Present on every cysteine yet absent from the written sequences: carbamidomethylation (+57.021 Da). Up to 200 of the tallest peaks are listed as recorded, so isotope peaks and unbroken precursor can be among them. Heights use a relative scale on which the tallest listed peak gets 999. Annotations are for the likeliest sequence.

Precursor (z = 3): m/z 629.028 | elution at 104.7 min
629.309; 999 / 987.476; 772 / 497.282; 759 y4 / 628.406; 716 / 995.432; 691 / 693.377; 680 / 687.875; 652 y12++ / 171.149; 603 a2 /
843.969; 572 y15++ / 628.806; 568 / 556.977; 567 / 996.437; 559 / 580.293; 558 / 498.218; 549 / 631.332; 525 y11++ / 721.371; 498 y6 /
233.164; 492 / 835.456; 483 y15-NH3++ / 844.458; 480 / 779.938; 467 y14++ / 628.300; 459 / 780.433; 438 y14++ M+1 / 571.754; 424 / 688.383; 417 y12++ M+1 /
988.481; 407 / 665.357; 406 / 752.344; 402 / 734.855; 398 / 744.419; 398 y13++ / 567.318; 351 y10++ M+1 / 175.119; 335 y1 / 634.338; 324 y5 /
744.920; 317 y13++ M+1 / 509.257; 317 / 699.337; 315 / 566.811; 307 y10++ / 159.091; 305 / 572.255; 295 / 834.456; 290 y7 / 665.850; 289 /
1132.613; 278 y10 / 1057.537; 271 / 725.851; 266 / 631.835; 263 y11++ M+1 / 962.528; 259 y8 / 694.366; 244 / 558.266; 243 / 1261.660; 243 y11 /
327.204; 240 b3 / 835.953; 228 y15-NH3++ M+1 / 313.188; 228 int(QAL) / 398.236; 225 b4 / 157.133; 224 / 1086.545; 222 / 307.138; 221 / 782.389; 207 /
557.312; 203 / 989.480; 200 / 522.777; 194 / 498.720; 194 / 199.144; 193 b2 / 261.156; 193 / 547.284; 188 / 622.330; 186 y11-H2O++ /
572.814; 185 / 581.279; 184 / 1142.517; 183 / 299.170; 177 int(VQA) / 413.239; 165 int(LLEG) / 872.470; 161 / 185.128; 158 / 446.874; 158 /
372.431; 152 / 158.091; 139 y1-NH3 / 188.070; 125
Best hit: VVQALLEGLQLSHPQPR (99%)
Elemental formula: C84H141N25O24 | Calculated monoisotopic mass: 1884.0581 Da | Matched intensity: 40% | Bond coverage: 12 of 16 | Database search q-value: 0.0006 | Measured neutral mass: 1884.062 Da | Order not fixed by the main ion series: G8-L9, P14-P16

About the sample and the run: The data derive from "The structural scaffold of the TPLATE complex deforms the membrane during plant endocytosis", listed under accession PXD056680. Organism: Arabidopsis thaliana. The sample was digested using trypsin.